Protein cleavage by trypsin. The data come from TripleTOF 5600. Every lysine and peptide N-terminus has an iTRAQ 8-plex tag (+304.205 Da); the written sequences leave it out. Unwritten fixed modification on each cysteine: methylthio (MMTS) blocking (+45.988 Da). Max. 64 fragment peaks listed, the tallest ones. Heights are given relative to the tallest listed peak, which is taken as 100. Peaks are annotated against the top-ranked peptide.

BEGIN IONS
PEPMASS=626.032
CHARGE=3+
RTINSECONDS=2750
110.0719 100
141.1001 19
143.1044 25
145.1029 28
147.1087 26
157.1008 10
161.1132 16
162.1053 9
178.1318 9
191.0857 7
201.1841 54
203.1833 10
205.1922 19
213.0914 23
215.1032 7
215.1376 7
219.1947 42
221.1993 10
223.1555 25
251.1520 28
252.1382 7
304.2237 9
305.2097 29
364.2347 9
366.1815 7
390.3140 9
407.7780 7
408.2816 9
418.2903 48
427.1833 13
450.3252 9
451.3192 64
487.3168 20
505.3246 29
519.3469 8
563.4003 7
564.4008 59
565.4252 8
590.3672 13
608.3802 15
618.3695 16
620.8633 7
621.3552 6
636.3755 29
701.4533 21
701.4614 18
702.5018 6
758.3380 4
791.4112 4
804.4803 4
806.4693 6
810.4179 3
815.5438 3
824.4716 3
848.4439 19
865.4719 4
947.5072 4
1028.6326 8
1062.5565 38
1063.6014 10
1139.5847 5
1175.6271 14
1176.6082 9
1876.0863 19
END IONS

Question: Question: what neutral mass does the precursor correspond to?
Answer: Neutral mass: 1875.074 Da; formula: (m/z − 1.00728) × 3.

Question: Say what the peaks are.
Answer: Imm-H = 110.0719; y1+ = 451.3192; y2+ = 564.4008; b1+ = 418.2903; b7+ = 1062.5565; b3+ = 636.3755; tag ion = 305.2097; b2+ = 505.3246; internal LH = 251.1520; internal LH-CO = 223.1555; b2-H2O+ = 487.3168; b5+ = 848.4439; prec+ = 1876.0863; y3+ = 701.4614; b3-H2O+ = 618.3695; a3+ = 608.3802; b8+ = 1175.6271; internal PDVD = 427.1833; internal LHL = 364.2347; y6+ = 1028.6326; y8++ = 620.8633; y4++ = 407.7780; internal DV = 215.1032; b6+ = 947.5072

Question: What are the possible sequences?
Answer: ISMPDVDLHLK
Reliability: high

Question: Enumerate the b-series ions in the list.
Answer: b1, b2, b3, b5, b6, b7 and b8.